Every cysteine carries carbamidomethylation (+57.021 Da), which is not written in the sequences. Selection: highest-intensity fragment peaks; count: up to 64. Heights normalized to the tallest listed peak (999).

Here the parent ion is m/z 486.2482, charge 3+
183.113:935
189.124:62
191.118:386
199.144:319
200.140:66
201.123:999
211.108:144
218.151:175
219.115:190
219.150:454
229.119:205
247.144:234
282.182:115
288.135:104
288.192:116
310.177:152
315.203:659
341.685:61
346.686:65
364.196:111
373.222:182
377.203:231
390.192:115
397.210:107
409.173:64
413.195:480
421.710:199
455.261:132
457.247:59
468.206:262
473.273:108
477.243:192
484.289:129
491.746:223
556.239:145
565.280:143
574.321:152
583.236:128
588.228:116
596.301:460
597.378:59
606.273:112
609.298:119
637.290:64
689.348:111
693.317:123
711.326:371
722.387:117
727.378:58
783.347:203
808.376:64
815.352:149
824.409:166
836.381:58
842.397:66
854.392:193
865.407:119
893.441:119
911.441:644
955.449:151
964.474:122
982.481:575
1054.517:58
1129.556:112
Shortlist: {"EVVFASIDTGTPAK with a sodium ion in place of a proton (+21.982 Da) (unlocalised)": "fairly high"}
Explained peaks:
183.113:935 (?)
189.124:62 (?)
191.118:386 (int(FA-28))
199.144:319 (int(VV))
200.140:66 (y2-18)
201.123:999 (a2)
211.108:144 (b2-18)
218.151:175 (y2)
219.115:190 (int(FA))
219.150:454 (int(VF-28))
229.119:205 (b2)
247.144:234 (int(VF))
282.182:115 (?)
288.135:104 (?)
288.192:116 (?)
310.177:152 (b3-18)
315.203:659 (y3)
341.685:61 (?)
346.686:65 (?)
364.196:111 (?)
373.222:182 (?)
377.203:231 (?)
390.192:115 (?)
397.210:107 (?)
409.173:64 (int(ASID(na)))
413.195:480 (?)
421.710:199 (?)
455.261:132 (y5-18)
457.247:59 (b4-18)
468.206:262 (?)
473.273:108 (y5)
477.243:192 (?)
484.289:129 (?)
491.746:223 (y10(2+))
556.239:145 (?)
565.280:143 (y11(2+))
574.321:152 (y6)
583.236:128 (?)
588.228:116 (?)
596.301:460 (?)
597.378:59 (?)
606.273:112 (?)
609.298:119 (?)
637.290:64 (?)
689.348:111 (?)
693.317:123 (y7-18)
711.326:371 (y7)
722.387:117 (?)
727.378:58 (?)
783.347:203 (?)
808.376:64 (?)
815.352:149 (?)
824.409:166 (y8)
836.381:58 (?)
842.397:66 (?)
854.392:193 (?)
865.407:119 (b8-18)
893.441:119 (y9-18)
911.441:644 (y9)
955.449:151 (?)
964.474:122 (y10-18)
982.481:575 (y10)
1054.517:58 (?)
1129.556:112 (y11)

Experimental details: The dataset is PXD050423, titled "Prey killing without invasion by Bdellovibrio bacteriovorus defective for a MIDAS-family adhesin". Experimental condition: organism: Escherichia coli prey with Bdellovibrio bacteriovorus predator; strain: B. bacteriovorus HD100 Δbd0875 on E. coli S17-1; material: empty bdelloplasts enriched by Percoll gradient; genotype: predator deletion of bd0875 (MIDAS adhesin). Protein digestion was performed with trypsin. Data were collected with HCD fragmentation on Q Exactive.